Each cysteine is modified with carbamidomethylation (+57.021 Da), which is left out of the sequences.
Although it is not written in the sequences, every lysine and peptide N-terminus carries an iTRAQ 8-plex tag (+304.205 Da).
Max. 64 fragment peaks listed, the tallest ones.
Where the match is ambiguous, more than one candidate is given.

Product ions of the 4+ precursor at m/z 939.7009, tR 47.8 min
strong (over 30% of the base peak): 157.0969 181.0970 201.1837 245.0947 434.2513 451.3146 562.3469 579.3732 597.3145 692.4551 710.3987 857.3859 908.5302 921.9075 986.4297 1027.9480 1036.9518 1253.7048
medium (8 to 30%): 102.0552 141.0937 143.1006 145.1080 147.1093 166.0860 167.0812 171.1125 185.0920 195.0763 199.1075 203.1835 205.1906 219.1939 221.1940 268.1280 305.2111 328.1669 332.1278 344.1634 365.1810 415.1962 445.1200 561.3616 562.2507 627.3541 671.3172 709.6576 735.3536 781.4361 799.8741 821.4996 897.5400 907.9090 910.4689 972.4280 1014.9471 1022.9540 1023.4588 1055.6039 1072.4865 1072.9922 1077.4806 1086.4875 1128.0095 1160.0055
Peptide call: EYLAECRDQEDEETVM(ox)PSPTFSELQK
Estimated probability: 0.99
Mods: oxidation on M16 | Precursor error: -1.6 ppm | Backbone bonds with an ion: 21 of 25 | Protein match: Paternally-expressed gene 3 protein (Peg3, A0A8I5Y6D0) | Precursor neutral mass: 3754.774 Da | Stretches of unproven order: C6-D8, P17-S18, P19-T20
Annotation: 102.0552 is Imm-E, 157.0969 is PS-CO internal, 167.0812 is PS-H2O internal, 171.1125 is PT-CO internal, 181.0970 is PT-H2O internal, 185.0920 is PS internal, 199.1075 is PT internal, 245.0947 is M(ox)P internal, 305.2111 is whole tag, 332.1278 is M(ox)PS internal, 344.1634 is VM(ox)P internal, 434.2513 is b1, 451.3146 is y1, 561.3616 is y2-H2O, 562.2507 is PTFSE internal, 562.3469 is y2-NH3, 579.3732 is y2, 597.3145 is b2, 627.3541 is y8^2, 671.3172 is b8^2, 692.4551 is y3, 710.3987 is b3, 735.3536 is b9^2, 781.4361 is b4, 799.8741 is b10^2, 821.4996 is y4, 857.3859 is b11^2, 908.5302 is y5, 910.4689 is b5, 921.9075 is b12^2, 986.4297 is b13^2, 1027.9480 is b14-H2O^2, 1036.9518 is b14^2, 1055.6039 is y6, 1077.4806 is b15-H2O^2, 1086.4875 is b15^2, 1160.0055 is b16^2, 1253.7048 is y8

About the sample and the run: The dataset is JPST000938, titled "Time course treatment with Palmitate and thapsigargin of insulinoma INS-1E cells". The sample comes from Rattus rattus. Sample details: material: INS-1E insulinoma cells; strain: INS-1E. The digesting enzyme was trypsin. MS instrument: LTQ Orbitrap Velos | fragmentation: HCD.